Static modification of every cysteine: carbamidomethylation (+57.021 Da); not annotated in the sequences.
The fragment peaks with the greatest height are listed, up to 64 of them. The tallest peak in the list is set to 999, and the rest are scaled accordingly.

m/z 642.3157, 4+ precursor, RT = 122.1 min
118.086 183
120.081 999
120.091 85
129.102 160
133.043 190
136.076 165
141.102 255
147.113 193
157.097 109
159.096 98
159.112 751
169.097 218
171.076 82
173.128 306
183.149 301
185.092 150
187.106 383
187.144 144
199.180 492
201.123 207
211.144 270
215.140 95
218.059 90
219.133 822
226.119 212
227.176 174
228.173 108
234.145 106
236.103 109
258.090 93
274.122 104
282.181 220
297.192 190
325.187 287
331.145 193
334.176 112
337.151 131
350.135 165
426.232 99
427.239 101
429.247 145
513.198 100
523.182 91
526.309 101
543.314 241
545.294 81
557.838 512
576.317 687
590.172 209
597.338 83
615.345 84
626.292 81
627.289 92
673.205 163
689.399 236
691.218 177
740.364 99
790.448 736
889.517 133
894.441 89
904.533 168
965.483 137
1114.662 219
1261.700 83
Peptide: SVFPLAPCCGDTPSSTVTLGCLVK
Probability correct: 90%
Modified residues: only the fixed ones; Elemental formula: C110H180N28O36S3; Precursor error: +2.3 ppm; Share of listed intensity explained: 43%; Bond coverage: 8 of 23; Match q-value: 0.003; Precursor neutral mass: 2565.234 Da; Order not shown by the fragments: S1-V2, P4-A6, P7-T16, G20-V23
Fragment assignments: 147.113 is y1+, 576.317 is y5+, 689.399 is y6+, 790.448 is y7+, 889.517 is y8+, 187.106 is b2+, 334.176 is b3+, 615.345 is b6+, 129.102 is y1-H2O+, 169.097 is b2-H2O+, 597.338 is b6-H2O+, 159.112 is a2+, 282.181 is internal PLA, 331.145 is internal LGC, 429.247 is internal FPLA, 590.172 is internal PCCGD, 691.218 is internal PCCGDT, 120.081 is Imm-F, 133.043 is Imm-C(cam)

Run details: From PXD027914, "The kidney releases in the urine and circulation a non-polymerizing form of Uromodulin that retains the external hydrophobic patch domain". Species sampled: Homo sapiens. The sample: material: urine; method: Orbitrap Exploris 480, FAIMS 3 compensation voltages, 180 min gradient. Protease: trypsin. Precursor fragmentation: HCD.